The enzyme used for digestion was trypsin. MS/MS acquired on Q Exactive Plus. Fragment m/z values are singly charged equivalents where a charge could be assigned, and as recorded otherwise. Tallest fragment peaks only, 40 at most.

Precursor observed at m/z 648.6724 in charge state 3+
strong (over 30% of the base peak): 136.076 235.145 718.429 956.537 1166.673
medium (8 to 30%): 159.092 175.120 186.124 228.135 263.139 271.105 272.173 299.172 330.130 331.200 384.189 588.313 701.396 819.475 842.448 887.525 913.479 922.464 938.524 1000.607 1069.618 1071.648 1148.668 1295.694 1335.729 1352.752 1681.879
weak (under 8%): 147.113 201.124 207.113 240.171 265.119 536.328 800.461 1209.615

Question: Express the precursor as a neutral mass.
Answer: 1942.995 Da, from (m/z − 1.00728) × 3.

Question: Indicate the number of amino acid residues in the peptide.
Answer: Number of residues: 16.

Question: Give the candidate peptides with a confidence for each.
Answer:
1. VYEEAWPLHTPFVISR: very high, 99%

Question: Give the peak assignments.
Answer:
136.076	imm. Y
159.092	imm. W
175.120	y_1
201.124	internal IS
235.145	a_2
263.139	b_2
330.130	internal EEA
701.396	y_6-NH3
718.429	y_6
819.475	y_7
938.524	y_8-H2O
956.537	y_8
1069.618	y_9
1148.668	y_10-H2O
1166.673	y_10
1335.729	y_11-NH3
1352.752	y_11
1681.879	y_14